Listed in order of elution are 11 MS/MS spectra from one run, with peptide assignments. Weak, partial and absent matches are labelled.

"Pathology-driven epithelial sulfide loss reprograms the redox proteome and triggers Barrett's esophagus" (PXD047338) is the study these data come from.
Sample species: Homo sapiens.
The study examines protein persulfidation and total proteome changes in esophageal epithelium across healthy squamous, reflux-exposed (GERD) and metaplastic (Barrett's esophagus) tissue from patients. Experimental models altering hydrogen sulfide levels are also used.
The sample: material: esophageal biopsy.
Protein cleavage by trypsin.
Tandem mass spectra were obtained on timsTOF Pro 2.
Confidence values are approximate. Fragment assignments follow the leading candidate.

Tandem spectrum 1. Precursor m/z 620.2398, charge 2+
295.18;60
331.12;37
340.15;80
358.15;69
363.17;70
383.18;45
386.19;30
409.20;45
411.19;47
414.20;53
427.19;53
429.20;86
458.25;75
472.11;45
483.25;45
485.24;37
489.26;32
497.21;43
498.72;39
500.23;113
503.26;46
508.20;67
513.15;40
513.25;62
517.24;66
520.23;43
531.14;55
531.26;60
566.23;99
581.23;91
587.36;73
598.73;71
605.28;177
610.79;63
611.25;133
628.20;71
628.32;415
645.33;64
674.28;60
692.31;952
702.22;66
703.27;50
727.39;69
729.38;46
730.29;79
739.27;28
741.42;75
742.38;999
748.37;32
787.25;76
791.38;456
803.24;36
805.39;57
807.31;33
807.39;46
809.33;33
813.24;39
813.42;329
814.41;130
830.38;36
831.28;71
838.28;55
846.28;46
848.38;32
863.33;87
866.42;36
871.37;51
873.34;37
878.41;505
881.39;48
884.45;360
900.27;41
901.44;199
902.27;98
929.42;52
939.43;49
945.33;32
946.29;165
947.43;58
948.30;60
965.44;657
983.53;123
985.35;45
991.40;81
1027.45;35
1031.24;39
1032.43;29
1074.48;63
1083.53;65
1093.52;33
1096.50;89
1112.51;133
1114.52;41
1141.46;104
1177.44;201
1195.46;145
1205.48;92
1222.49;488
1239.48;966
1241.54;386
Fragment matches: no ion series assigned
Proposed sequence: unassigned

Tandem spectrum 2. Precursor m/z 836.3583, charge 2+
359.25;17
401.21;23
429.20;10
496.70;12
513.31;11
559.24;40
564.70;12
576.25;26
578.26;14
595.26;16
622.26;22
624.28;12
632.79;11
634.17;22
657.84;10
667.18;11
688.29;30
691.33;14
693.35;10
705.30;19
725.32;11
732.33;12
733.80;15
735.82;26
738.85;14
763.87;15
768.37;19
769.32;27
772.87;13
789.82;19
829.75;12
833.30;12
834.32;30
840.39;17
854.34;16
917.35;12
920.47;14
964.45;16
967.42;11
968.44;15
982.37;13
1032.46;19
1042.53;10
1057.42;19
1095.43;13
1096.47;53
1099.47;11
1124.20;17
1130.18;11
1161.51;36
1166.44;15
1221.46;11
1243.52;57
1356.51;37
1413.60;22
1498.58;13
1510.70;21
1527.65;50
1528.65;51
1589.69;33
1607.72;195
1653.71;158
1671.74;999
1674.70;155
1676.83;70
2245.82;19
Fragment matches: 359.25 [y3], 967.42 [y8], 1096.47 [y9], 1243.52 [y10], 622.26 [y10++], 1413.60 [y12], 735.82 [y13++], 1527.65 [y14], 429.20 [b6], 576.25 [b7], 705.30 [b8], 834.32 [b9], 1528.65 [y14 13C]
Proposed sequence: SGGGGLM(ox)EEM(diox)NAMLAR
Posterior probability: 0.25
Next best: SGGGGLM(ox)EEMNAM(diox)LAR (0.15)
The doubt is over which residue is modified.

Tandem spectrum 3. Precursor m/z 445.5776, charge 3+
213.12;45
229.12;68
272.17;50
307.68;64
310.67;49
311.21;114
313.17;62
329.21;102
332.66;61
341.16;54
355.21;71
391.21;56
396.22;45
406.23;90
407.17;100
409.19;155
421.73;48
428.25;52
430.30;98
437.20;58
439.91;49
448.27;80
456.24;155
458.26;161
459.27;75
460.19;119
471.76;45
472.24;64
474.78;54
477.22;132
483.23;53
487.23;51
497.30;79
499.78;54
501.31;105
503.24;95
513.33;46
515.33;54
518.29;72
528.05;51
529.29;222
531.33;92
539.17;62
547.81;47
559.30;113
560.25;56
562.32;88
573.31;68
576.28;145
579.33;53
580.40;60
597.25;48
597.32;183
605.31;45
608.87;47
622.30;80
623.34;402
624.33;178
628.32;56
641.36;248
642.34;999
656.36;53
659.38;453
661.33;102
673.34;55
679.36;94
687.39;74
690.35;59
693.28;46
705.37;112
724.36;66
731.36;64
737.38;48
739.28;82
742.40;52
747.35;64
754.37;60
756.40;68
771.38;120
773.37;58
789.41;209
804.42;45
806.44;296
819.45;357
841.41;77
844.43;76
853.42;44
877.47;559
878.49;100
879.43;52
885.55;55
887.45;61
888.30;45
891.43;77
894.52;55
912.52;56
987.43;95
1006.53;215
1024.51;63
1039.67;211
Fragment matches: 448.27 [y4], 659.38 [y6], 806.44 [y7], 877.47 [y8], 1006.53 [y9], 329.21 [b3], 458.26 [b4], 529.29 [b5], 804.42 [b7], 887.45 [b8], 641.36 [y6-H2O], 642.34 [y6-NH3], 789.41 [y7-NH3], 213.12 [b2-NH3], 439.91 [p-NH3+++], 428.25 [internal KVEA]
Proposed sequence: TKVEAFQT(-h2o)TISK
Posterior probability: 0.70
Next best: TKVEAFQTT(-h2o)ISK (0.10); TKVEAFQTTIS(-h2o)K (0.10)
The doubt is over which residue is modified.
Species: Homo sapiens

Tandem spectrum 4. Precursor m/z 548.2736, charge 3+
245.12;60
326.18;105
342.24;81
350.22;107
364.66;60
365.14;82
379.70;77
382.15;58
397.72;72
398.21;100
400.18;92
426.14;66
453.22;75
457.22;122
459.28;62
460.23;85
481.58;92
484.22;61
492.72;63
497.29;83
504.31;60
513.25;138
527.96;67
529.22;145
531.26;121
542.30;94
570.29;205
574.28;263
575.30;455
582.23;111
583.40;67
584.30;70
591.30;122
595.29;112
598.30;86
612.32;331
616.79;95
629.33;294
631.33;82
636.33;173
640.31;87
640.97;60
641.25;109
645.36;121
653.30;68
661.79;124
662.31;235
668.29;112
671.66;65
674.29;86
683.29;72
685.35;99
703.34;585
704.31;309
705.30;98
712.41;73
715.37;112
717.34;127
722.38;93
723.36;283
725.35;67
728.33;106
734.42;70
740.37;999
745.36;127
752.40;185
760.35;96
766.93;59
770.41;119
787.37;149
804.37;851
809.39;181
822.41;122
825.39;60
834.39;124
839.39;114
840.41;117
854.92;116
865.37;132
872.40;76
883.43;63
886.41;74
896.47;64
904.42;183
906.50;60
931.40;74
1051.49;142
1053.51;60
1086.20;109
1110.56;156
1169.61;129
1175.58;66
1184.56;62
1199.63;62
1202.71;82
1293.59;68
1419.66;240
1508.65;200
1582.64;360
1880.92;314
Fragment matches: 460.23 [y4], 574.28 [y5], 703.34 [y6], 804.37 [y7], 1293.59 [y11], 350.22 [b3], 497.29 [b4], 612.32 [b5], 740.37 [b6], 886.41 [y8-NH3], 822.41 [b7-NH3]
Proposed sequence: VLHFDQVTENT(-h2o)TEK
Posterior probability: 0.35
Next best: VLHFDQVTENTT(-h2o)EK (0.35); VLHFDQVTENTTE(-h2o)K (0.20)
The doubt is over which residue is modified.
Species: Homo sapiens

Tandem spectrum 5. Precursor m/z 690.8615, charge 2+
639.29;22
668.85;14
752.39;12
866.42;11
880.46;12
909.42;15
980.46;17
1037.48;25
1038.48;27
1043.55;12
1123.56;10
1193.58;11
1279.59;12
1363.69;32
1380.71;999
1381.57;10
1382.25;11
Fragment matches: 752.39 [y6], 1123.56 [y9], 1043.55 [b9], 1380.71 [p]
Proposed sequence: TRLEQ(deam)EIATYR
Posterior probability: 0.35
Next best: TRLEQEIATYR with an M+1 precursor (0.15)
Deamidation and a 13C precursor both add about 1 Da.

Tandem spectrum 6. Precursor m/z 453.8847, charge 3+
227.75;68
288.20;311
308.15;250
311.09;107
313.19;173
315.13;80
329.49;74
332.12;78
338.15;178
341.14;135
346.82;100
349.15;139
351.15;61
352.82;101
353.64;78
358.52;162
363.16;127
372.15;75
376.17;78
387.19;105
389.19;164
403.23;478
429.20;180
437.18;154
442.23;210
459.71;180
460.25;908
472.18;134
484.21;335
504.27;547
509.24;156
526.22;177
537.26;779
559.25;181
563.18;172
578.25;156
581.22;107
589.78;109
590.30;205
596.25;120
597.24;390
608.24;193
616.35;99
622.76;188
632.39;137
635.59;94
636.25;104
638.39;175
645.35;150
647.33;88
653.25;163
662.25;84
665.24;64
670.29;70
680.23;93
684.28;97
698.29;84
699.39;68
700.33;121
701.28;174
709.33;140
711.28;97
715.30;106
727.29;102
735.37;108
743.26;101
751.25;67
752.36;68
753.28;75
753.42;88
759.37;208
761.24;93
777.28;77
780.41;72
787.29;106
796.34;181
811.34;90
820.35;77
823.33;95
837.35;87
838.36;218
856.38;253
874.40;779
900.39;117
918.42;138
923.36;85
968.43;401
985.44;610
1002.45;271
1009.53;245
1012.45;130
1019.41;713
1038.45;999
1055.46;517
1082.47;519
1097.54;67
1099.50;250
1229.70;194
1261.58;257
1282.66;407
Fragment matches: 288.20 [y2], 403.23 [y3], 504.27 [y4], 632.39 [y5], 918.42 [y7], 459.71 [y7++], 442.23 [b4], 581.22 [b5], 856.38 [b7], 1099.50 [y9-H2O], 838.36 [b7-H2O]
Proposed sequence: EIAQDFKTDLR with an aluminium ion in place of three protons (+23.958 Da) (unlocalised)
Posterior probability: 0.40

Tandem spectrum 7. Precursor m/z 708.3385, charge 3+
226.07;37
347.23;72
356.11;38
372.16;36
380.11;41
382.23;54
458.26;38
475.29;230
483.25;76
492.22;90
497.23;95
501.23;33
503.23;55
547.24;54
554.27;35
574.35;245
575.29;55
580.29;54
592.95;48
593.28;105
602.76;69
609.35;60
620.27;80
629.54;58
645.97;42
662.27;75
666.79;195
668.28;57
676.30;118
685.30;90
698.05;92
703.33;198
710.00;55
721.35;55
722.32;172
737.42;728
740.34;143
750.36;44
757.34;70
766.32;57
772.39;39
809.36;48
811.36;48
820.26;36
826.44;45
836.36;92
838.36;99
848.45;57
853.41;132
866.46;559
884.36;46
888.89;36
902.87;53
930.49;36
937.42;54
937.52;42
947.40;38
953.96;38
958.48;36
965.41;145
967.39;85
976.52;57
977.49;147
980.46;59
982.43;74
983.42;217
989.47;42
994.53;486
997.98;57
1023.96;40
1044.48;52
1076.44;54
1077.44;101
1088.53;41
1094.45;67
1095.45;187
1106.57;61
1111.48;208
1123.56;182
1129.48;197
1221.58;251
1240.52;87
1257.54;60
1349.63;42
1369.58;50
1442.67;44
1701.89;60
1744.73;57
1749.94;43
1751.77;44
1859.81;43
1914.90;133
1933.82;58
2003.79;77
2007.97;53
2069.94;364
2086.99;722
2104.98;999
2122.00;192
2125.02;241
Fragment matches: 347.23 [y3], 475.29 [y4], 574.35 [y5], 737.42 [y6], 866.46 [y7], 994.53 [y8], 1123.56 [y9], 997.98 [y16++], 1129.48 [b9], 1257.54 [b10], 458.26 [y4-NH3], 848.45 [y7-H2O], 976.52 [y8-H2O], 977.49 [y8-NH3], 1349.63 [y11-NH3], 953.96 [y15-NH3++], 989.47 [y16-NH3++], 740.34 [b6-NH3], 853.41 [b7-H2O], 982.43 [b8-H2O], 983.42 [b8-NH3], 1111.48 [b9-H2O], 1240.52 [b10-NH3], 1369.58 [b11-NH3], 1859.81 [b15-H2O]
Proposed sequence: QAWFIE(-h2o)NEEQEYVQTVK
Posterior probability: 0.45

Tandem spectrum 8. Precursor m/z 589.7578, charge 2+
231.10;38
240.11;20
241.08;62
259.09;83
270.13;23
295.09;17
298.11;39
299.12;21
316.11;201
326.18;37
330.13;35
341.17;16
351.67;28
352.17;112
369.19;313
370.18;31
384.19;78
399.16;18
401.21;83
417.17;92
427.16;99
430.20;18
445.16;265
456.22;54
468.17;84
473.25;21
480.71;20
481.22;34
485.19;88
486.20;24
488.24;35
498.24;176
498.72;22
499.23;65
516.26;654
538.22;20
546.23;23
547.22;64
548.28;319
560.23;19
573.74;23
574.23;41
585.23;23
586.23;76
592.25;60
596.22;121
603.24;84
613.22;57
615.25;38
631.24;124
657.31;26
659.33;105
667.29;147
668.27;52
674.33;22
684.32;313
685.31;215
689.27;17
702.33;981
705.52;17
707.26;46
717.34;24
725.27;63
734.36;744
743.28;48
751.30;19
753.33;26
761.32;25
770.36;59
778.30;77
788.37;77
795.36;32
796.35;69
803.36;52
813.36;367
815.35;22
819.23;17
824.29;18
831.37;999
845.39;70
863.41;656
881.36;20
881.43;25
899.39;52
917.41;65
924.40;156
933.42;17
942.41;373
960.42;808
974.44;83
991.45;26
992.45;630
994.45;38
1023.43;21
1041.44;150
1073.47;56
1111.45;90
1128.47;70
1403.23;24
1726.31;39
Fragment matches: no ion series assigned
Proposed sequence: no confident match

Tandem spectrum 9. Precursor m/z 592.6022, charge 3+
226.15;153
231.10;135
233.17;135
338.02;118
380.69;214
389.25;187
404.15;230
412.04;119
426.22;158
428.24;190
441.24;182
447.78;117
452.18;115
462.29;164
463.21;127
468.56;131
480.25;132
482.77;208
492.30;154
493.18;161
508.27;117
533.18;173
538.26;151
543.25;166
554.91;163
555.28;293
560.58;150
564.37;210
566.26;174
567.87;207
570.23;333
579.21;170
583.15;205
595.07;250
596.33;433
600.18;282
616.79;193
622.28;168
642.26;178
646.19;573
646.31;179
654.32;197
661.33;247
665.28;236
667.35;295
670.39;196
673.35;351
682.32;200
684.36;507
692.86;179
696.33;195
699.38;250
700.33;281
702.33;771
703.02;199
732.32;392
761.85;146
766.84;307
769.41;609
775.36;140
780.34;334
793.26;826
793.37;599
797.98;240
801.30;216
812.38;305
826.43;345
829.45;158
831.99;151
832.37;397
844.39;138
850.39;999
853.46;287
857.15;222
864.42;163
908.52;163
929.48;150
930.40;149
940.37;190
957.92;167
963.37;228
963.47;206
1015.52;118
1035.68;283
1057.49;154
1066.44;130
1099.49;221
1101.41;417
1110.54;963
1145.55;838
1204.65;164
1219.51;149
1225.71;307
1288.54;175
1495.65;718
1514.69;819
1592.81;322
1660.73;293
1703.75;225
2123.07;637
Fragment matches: 769.41 [y7], 493.18 [b4], 646.19 [b5], 793.26 [b6], 226.15 [y2-H2O], 555.28 [y5-H2O]
Proposed sequence: AEEYEFLTPVEEAPK, carrying an aluminium ion in place of three protons (+23.958 Da) at an undetermined site
Posterior probability: 0.40

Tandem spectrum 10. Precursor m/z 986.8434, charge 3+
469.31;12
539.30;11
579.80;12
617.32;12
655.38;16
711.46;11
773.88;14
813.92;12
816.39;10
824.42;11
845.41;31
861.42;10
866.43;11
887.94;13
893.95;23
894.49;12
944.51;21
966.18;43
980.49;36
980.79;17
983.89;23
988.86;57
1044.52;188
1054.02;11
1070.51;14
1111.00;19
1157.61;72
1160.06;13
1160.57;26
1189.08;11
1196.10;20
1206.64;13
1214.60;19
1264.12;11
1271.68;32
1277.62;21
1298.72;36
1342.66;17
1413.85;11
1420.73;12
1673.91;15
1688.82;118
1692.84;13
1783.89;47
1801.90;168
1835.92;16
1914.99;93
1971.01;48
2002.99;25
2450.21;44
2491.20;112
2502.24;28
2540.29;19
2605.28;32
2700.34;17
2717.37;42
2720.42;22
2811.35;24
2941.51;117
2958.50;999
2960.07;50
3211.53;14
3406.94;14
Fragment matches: 655.38 [y5], 1044.52 [y10], 1157.61 [y11], 1189.08 [y21++], 2491.20 [y22], 2717.37 [y24], 1688.82 [b14], 1801.90 [b15], 1914.99 [b16], 2540.29 [y23-CH4SO], 2700.34 [y24-NH3], 1070.51 [b9-NH3], 1783.89 [b15-H2O], 2958.50 [p]
Proposed sequence: IQLINNM(diox)LDKVNEMIIGGGM(ox)AFTFLK
Posterior probability: 0.35

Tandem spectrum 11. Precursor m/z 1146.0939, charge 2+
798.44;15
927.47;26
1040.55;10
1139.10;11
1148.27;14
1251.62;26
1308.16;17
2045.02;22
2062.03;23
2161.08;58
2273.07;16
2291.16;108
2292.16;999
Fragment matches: 1251.62 [y11], 798.44 [b8], 927.47 [b9], 1040.55 [b10]
Proposed sequence: VAEGTQVLELPFKGDDITM(ox)VL
Posterior probability: 0.55